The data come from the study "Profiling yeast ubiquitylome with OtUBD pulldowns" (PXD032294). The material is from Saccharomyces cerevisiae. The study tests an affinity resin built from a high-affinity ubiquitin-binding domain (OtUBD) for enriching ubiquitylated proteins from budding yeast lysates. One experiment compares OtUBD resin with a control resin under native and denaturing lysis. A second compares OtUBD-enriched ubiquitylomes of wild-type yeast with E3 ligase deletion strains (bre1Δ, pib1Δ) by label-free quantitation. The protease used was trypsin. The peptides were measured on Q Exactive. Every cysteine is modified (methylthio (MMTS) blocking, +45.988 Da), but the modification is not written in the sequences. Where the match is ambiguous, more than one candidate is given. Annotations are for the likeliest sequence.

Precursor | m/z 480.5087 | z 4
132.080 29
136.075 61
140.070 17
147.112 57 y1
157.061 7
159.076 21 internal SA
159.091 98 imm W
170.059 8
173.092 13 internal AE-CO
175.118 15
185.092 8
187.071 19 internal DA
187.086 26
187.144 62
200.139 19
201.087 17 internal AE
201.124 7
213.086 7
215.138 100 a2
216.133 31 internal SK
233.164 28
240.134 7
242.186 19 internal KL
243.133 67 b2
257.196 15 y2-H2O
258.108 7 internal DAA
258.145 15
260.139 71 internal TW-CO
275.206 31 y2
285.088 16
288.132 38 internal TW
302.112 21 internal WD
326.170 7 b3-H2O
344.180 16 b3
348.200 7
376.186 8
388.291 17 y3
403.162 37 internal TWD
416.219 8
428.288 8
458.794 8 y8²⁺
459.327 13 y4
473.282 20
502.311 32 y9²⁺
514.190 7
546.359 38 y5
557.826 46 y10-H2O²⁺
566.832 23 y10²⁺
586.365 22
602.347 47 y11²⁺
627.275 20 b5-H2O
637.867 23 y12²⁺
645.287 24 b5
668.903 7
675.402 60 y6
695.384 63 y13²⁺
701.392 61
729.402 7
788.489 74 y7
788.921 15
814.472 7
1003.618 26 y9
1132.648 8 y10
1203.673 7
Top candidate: IETWDAAESKLESALKK
Estimated confidence: very high
Also possible: n/a
Molecular formula: C85H139N21O29
Calculated mass: 1918.0048 Da
Bonds covered: 15 of 16
Protein match: Threonine--tRNA ligase, cytoplasmic (THS1, P04801)
Protein's organism: Saccharomyces cerevisiae
Measured neutral mass: 1918.006 Da